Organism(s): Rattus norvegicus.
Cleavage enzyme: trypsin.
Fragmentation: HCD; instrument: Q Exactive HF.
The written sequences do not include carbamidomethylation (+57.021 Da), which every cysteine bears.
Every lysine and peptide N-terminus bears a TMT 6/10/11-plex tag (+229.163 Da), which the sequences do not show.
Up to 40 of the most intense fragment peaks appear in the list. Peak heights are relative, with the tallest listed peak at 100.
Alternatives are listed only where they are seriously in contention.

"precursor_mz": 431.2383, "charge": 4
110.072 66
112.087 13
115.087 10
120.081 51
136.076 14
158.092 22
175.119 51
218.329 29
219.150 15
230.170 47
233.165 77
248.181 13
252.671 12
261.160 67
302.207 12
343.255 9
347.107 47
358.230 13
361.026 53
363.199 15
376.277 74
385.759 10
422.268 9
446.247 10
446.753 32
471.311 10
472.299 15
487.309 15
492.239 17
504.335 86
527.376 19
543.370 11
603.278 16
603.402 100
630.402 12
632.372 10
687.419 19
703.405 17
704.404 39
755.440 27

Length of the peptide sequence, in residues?
Its length is 12 residues.

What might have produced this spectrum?
#1 QLFHHLPQETSR	firm

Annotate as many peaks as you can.
110.072 is immonium H, 112.087 is immonium R-NH3, 120.081 is immonium F, 158.092 is y1-NH3, 175.119 is y1, 230.170 is tag ion, 358.230 is b1, 363.199 is y3, 446.753 is b5^2, 471.311 is b2, 492.239 is y4, 603.278 is y5-NH3, 755.440 is b4